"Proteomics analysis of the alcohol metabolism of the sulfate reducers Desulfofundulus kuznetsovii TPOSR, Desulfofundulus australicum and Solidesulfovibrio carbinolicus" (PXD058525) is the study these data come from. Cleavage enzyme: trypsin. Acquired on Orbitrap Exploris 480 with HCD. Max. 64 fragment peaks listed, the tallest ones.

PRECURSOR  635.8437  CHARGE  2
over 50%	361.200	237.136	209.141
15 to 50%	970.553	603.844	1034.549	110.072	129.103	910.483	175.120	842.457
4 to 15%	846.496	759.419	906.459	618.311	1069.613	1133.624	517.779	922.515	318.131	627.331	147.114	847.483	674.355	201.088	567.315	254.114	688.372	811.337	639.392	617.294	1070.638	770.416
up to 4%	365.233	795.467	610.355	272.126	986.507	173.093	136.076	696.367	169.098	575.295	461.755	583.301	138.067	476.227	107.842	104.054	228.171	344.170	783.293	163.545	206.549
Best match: HVKM[+15.9949]AIVDWR
Estimated confidence: 99%
Modifications: oxidation on M4 | Backbone bonds with an ion: 9 of 9 | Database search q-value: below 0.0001 | Order not fixed by the main ion series: none
What each peak is: 104.05 imm M | 110.07 imm H | 175.12 y1 | 209.14 a2 | 228.17 int(VK) | 237.14 b2 | 344.17 y2-NH3 | 361.20 y2 | 365.23 b3 | 476.23 y3 | 517.78 y8++ | 567.32 y9++ | 575.30 y4 | 583.30 b5 | 603.84 precursor-CH4SO++ | 627.33 precursor-NH3++ | 688.37 y5 | 759.42 y6 | 795.47 b7 | 842.46 y7-CH4SO | 906.46 y7 | 910.48 b8 | 970.55 y8-CH4SO | 1034.55 y8 | 1133.62 y9